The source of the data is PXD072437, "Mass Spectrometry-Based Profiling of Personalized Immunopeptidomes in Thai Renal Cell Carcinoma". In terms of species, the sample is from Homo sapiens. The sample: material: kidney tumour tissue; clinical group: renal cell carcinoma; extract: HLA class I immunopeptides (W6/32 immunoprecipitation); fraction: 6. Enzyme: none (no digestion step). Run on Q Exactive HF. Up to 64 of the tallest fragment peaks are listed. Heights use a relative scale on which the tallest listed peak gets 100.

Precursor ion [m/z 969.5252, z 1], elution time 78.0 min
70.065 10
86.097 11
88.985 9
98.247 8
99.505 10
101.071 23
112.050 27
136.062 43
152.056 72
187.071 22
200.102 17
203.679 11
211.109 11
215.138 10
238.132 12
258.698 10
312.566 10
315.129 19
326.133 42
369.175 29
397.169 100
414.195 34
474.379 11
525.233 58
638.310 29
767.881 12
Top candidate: (pyro)-QVDAQLLTV (98%)
Modified residues: cyclisation to pyroglutamate on the N-terminus
Monoisotopic mass: 968.5179 Da
Matched intensity: 55%
Bond coverage: 5 of 8
Protein: E3 ubiquitin-protein ligase BRE1B (RNF40, O75150)
Precursor neutral mass: 968.518 Da
Order not fixed by the main ion series: Q1-V2, L7-V9
Identified fragments:
imm L/I	86.097
imm Q	101.071
b2	211.109
internal DAQ	315.129
b3	326.133
a4	369.175
b4	397.169
internal VDAQ	414.195
b5	525.233
b6	638.310